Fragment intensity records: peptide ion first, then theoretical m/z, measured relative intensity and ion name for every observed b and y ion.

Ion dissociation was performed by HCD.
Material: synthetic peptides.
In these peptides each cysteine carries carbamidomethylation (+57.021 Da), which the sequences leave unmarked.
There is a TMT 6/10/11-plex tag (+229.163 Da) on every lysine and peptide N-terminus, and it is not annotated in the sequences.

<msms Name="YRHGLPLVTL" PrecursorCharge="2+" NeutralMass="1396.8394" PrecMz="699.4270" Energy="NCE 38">
<mz_values>132.102 233.150 332.218 428.753 477.280 533.822 542.355 549.335 583.356 633.880 686.394 743.415 849.519 856.499 953.552 1005.620 1066.636 1165.704</mz_values>
<intensity_values>4 18 2 22 57 100 4 7 45 13 1 3 1 15 1 1 9 4</intensity_values>
<assignment>"y1" "y2" "y3" "b5 2+" "b6 2+" "b7 2+" "y5" "b2" "b8 2+" "b9 2+" "b3" "b4" "y8" "b5" "b6" "y9" "b7" "b8"</assignment>
</msms>

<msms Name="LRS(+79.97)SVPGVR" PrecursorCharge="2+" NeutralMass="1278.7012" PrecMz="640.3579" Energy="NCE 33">
<mz_values>175.119 274.187 331.209 343.254 428.262 469.234 499.355 503.768 527.330 553.302 614.362 781.360 852.454 1105.597</mz_values>
<intensity_values>41 2 3 5 100 2 13 2 11 6 21 5 29 6</intensity_values>
<assignment>"y1" "y2" "y3" "b1" "y4" "y8 2+" "b2" "b7 2+" "y5" "b8 2+" "y6" "y7" "b5" "b8"</assignment>
</msms>

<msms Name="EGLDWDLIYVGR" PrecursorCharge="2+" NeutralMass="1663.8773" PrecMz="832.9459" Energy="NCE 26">
<mz_values>175.119 232.140 331.209 359.213 494.272 529.318 644.345 720.440 945.452 1021.547 1058.536 1136.573 1171.620 1306.679 1433.751 1490.773</mz_values>
<intensity_values>16 6 6 24 14 16 98 100 82 86 11 13 27 22 7 8</intensity_values>
<assignment>"y1" "y2" "y3" "b1" "y4" "b3" "b4" "y6" "b6" "y8" "b7" "y9" "b8" "y11" "b10" "b11"</assignment>
</msms>

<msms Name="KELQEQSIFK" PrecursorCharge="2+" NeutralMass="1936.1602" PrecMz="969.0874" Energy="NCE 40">
<mz_values>376.276 523.344 543.832 587.428 607.861 636.428 651.377 716.471 723.460 781.453 829.555 851.519 957.613 980.561 1086.656 1108.620 1214.714 1221.704 1301.747 1350.747 1414.831 1561.899</mz_values>
<intensity_values>92 100 17 75 34 27 30 90 34 3 42 25 65 20 57 19 53 15 50 16 16 11</intensity_values>
<assignment>"y1" "y2" "b5 2+" "b1" "b6 2+" "y3" "b7 2+" "b2" "y4" "b9 2+" "b3" "y5" "b4" "y6" "b5" "y7" "b6" "y8" "b7" "y9" "b8" "b9"</assignment>
</msms>

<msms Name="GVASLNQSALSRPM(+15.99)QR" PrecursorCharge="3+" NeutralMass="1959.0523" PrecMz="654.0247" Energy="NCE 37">
<mz_values>175.119 287.192 303.178 386.260 457.297 544.329 547.266 657.413 707.404 771.456 787.907 829.448 893.478 899.515 903.483 986.547 1057.584 1170.668 1257.700</mz_values>
<intensity_values>61 20 15 22 39 100 15 66 22 51 5 5 29 15 20 7 12 5 5</intensity_values>
<assignment>"y1" "b1" "y2" "b2" "b3" "b4" "y4" "b5" "b12 2+" "b6" "y14 2+" "b14 2+" "b15 2+" "b7" "y7" "b8" "b9" "b10" "b11"</assignment>
</msms>

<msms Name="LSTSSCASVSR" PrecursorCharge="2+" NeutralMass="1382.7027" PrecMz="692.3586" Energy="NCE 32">
<mz_values>175.119 262.151 343.254 361.219 430.286 448.251 519.289 531.334 618.366 679.319 705.398 766.351 853.383 865.429 936.466 954.431 1023.498 1041.463 1122.566 1209.598</mz_values>
<intensity_values>71 13 100 4 30 9 8 19 19 11 18 13 19 16 19 22 40 94 17 17</intensity_values>
<assignment>"y1" "y2" "b1" "y3" "b2" "y4" "y5" "b3" "b4" "y6" "b5" "y7" "y8" "b6" "b7" "y9" "b8" "y10" "b9" "b10"</assignment>
</msms>

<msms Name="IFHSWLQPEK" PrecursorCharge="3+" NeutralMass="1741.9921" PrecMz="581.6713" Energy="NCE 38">
<mz_values>301.689 314.194 343.254 357.710 376.276 450.750 490.323 505.318 507.292 515.300 571.321 602.371 627.382 714.414 730.430 843.514 900.493 1013.577</mz_values>
<intensity_values>12 30 13 48 36 22 32 20 6 2 2 100 21 37 8 5 4 3</intensity_values>
<assignment>"y3 2+" "b3 2+" "b1" "b4 2+" "y1" "b5 2+" "b2" "y2" "b6 2+" "y6 2+" "b7 2+" "y3" "b3" "b4" "y4" "y5" "b5" "b6"</assignment>
</msms>

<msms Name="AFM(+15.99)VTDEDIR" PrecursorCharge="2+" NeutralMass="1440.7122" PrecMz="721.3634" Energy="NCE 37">
<mz_values>175.119 288.203 301.207 403.230 448.276 532.273 595.311 647.299 694.380 748.347 910.454 1154.524</mz_values>
<intensity_values>19 100 17 3 12 11 4 4 2 2 2 3</intensity_values>
<assignment>"y1" "y2" "b1" "y3" "b2" "y4" "b3" "y5" "b4" "y6" "b6" "b8"</assignment>
</msms>

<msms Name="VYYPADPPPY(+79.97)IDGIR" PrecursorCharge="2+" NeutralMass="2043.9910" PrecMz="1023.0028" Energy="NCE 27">
<mz_values>175.119 329.239 345.224 492.302 655.365 823.455 913.418 938.482 1010.471 1107.523 1390.640 1553.704 1700.781</mz_values>
<intensity_values>2 9 14 8 18 2 1 100 2 93 5 1 1</intensity_values>
<assignment>"y1" "b1" "y3" "b2" "b3" "b5" "y7" "b6" "y8" "y9" "y12" "y13" "b12"</assignment>
</msms>

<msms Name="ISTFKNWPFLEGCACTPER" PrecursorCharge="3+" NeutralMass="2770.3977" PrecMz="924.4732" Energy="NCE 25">
<mz_values>175.119 343.254 575.355 668.395 718.818 790.456 846.997 911.519 950.382 1020.045 1079.424 1135.579 1186.103 1192.509 1215.083 1299.150 1436.630</mz_values>
<intensity_values>14 14 21 100 7 14 21 29 21 7 14 7 7 7 21 7 36</intensity_values>
<assignment>"y1" "b1" "b6 2+" "b7 2+" "y12 2+" "b9 2+" "b10 2+" "b11 2+" "y8" "b13 2+" "y9" "b15 2+" "b16 2+" "y10" "y18 2+" "b18 2+" "y12"</assignment>
</msms>

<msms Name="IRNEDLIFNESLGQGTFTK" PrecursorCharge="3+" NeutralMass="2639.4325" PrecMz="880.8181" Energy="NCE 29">
<mz_values>343.254 371.724 376.276 429.238 477.323 485.780 542.322 584.332 615.856 624.392 672.877 725.440 737.399 742.441 780.915 782.461 837.457 857.468 865.967 910.520 929.997 958.507 967.541 970.552 1009.031 1080.625 1083.636 1133.089 1167.657 1230.704 1296.700 1344.747 1410.743 1473.790 1560.822 1673.906 1730.927</mz_values>
<intensity_values>8 8 42 50 50 15 35 46 27 50 38 35 65 4 65 100 19 35 19 15 19 15 88 19 8 23 31 4 23 19 8 8 8 12 8 8 4</intensity_values>
<assignment>"b1" "b4 2+" "y1" "b5 2+" "y2" "b6 2+" "b7 2+" "y9 2+" "b8 2+" "y3" "b9 2+" "y4" "b10 2+" "b4" "b11 2+" "y5" "b12 2+" "b5" "b13 2+" "y6" "b14 2+" "b15 2+" "y7" "b6" "b16 2+" "y8" "b7" "b18 2+" "y9" "b8" "y10" "b9" "y11" "b10" "b11" "b12" "b13"</assignment>
</msms>